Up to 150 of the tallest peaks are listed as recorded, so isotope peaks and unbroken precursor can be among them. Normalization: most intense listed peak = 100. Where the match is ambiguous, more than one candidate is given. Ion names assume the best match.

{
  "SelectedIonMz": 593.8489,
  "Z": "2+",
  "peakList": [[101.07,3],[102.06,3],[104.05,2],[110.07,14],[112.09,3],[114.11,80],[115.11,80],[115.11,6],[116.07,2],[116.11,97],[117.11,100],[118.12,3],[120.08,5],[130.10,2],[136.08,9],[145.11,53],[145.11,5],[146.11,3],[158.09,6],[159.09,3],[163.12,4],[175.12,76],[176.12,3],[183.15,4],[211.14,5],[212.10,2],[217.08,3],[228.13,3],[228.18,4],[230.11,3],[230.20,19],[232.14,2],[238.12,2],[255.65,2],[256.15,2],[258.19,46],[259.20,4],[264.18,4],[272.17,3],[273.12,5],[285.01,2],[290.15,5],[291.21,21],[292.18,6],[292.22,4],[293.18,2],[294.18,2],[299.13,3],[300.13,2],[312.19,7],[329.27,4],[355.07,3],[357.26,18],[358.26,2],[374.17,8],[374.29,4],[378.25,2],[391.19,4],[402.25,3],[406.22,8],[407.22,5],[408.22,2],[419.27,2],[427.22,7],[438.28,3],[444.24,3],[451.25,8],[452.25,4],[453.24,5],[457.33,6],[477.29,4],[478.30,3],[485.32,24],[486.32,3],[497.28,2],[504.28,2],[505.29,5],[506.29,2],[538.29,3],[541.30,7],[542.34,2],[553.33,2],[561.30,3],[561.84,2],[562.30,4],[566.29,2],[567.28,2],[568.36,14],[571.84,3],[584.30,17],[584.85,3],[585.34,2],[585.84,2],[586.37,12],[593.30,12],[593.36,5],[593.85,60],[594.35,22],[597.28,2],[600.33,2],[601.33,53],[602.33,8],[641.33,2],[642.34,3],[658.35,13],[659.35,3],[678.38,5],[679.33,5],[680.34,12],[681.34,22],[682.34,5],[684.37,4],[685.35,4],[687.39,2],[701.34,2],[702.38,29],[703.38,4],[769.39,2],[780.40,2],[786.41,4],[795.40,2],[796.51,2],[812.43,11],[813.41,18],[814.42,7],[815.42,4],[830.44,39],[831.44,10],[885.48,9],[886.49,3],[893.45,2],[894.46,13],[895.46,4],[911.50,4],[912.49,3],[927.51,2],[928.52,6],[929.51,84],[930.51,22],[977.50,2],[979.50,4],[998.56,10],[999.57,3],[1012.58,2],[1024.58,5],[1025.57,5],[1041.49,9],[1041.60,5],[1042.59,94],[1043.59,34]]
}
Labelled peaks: 101.07 = Imm-Q | 112.09 = Imm-R-NH3 | 114.11 = reporter | 115.11 = reporter | 115.11 = reporter | 116.11 = reporter | 117.11 = reporter | 118.12 = reporter M+1 | 145.11 = tag ion | 146.11 = tag ion M+1 | 158.09 = y(1)-NH3+ | 175.12 = y(1)+ | 176.12 = y(1)+ M+1 | 183.15 = internal PL-CO | 211.14 = internal PL | 212.10 = internal QT-H2O | 217.08 = internal TD | 228.13 = internal VQ | 230.11 = internal QT | 230.20 = a(1)+ | 258.19 = b(1)+ | 259.20 = b(1)+ M+1 | 273.12 = y(2)-NH3+ | 290.15 = y(2)+ | 294.18 = internal TPL-H2O | 312.19 = internal TPL | 329.27 = a(2)+ | 357.26 = b(2)+ | 358.26 = b(2)+ M+1 | 374.17 = y(3)-NH3+ | 391.19 = y(3)+ | 427.22 = internal PLTD | 457.33 = a(3)+ | 485.32 = b(3)+ | 486.32 = b(3)+ M+1 | 504.28 = y(4)+ | 568.36 = b(4)-H2O+ | 584.30 = y(5)-NH3+ | 584.85 = precursor-H2O++ | 586.37 = b(4)+ | 593.85 = precursor++ | 594.35 = precursor++ M+1 | 601.33 = y(5)+ | 602.33 = y(5)+ M+1 | 684.37 = y(6)-H2O+ | 685.35 = y(6)-NH3+ | 702.38 = y(6)+ | 703.38 = y(6)+ M+1 | 796.51 = b(6)+ | 812.43 = y(7)-H2O+ | 813.41 = y(7)-NH3+ | 814.42 = y(7)-NH3+ M+1 | 815.42 = y(7)-NH3+ M+2 | 830.44 = y(7)+ | 831.44 = y(7)+ M+1 | 911.50 = y(8)-H2O+ | 912.49 = y(8)-NH3+ | 929.51 = y(8)+ | 930.51 = y(8)+ M+1 | 1012.58 = b(8)+
Potential peptides: {"[iTRAQ4plex]-LVQTPLTDR": "99%"}
Mods: an iTRAQ 4-plex tag on the N-terminus
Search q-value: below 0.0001
Taxon: Mus musculus
Precursor neutral mass: 1185.683 Da
Residues whose order the peaks leave open: none

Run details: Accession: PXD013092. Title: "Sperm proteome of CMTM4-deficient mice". The sample derives from Mus musculus. Conditions of this sample: material: sperm; itraq mix: Cmtm4 knockout and wild type. Protease for the digest: trypsin. Note that the instrument was Q Exactive.